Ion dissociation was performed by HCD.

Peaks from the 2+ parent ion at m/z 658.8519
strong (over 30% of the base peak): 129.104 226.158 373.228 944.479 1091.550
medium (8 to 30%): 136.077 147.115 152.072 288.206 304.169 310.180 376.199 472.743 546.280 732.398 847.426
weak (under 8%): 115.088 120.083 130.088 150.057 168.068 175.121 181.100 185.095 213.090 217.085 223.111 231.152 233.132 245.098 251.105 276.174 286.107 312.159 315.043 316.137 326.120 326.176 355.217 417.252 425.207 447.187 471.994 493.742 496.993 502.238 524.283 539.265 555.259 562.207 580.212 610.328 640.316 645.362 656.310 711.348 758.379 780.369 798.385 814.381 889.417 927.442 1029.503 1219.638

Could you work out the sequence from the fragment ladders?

The 2+ precursor at m/z 658.8519 corresponds to a neutral mass of 1315.689 Da.

y series (read from the C-terminus; start 19.018, water plus a proton):
y1 175.121: +156.103 = R
y2 288.206: +113.085 = L/I
y3 417.252: +129.046 = E
y5 645.362: +228.110 = a gap that could be D + L/I, or E + V, or M + P
y6 732.398: +87.036 = S
y7 847.426: +115.028 = D
y8 944.479: +97.053 = P
y9 1091.550: +147.071 = F
y10 1219.638: +128.088 = K
MH+ minus the last y ion: 97.06 = P

b ladder as read from the N-terminus, with a proton (1.007) as the base:
b2 226.158: +225.151 = a gap that could be K + P
b3 373.228: +147.070 = F
b? 1029.503: +656.275 = an open gap
From the last b ion to the whole peptide (MH+, less water): 269.18 = a gap that could be L/I + R

Putting the steps together: PKFPDS{228.110}ELR. This is not a full sequence. Leu and Ile weigh the same, so both are written L.

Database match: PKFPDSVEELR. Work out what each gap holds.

228.110 = VE (calculated 228.111)
Total: 1315.677 Da calculated, 1315.689 Da from the precursor.

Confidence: very high
Annotation: 120.08 -> imm F | 175.12 -> y1 | 185.10 -> int. PD-CO | 213.09 -> int. PD | 226.16 -> b2 | 276.17 -> int. KF | 288.21 -> y2 | 355.22 -> b3-H2O | 373.23 -> b3 | 417.25 -> y3 | 472.74 -> y8 2+ | 546.28 -> y9 2+ | 610.33 -> y10 2+ | 645.36 -> y5 | 732.40 -> y6 | 847.43 -> y7 | 944.48 -> y8 | 1029.50 -> b9 | 1091.55 -> y9 | 1219.64 -> y10